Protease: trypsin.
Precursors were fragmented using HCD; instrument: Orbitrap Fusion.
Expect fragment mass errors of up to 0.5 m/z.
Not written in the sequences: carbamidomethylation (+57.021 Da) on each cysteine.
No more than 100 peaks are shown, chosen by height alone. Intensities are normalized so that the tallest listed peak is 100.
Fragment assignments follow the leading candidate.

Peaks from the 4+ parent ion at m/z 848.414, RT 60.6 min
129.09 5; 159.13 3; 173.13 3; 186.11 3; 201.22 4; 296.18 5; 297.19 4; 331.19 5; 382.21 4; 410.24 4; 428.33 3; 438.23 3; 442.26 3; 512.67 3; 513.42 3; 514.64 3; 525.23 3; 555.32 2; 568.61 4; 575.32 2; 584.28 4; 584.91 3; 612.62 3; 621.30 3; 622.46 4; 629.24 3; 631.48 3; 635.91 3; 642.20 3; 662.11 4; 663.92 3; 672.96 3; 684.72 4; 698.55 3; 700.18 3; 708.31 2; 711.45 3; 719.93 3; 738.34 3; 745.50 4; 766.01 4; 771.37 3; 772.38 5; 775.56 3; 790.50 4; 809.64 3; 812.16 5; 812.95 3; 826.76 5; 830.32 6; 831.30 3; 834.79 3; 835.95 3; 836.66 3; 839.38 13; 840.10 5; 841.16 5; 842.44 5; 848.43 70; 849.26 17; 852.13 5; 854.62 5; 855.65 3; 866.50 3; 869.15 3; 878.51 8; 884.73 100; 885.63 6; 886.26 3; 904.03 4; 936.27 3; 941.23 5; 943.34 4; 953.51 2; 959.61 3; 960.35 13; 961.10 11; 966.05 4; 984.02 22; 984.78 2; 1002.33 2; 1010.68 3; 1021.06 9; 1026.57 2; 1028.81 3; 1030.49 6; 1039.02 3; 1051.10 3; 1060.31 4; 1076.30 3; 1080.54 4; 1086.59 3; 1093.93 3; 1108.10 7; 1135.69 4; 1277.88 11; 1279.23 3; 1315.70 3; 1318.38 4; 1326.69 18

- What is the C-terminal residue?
  K, lysine.

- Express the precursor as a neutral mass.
  Taking the proton mass 1.00728 off the m/z and then multiplying by 4 gives 3389.627 Da.

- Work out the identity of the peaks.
  1315.70,y11
1277.88,y22++
960.35,y26+++
984.02,y27+++ +A
201.22,b2 +LS
442.26,b4 +IQ
513.42,b5 +A
173.13,a2
884.73,y23+++ or b17++
159.13,immonium W

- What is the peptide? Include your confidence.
  1. LSIQAGGLPPGWHGIHFHAVGDCSDTEKFEK - very strong

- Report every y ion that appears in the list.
  y11, y22, y26 and y27.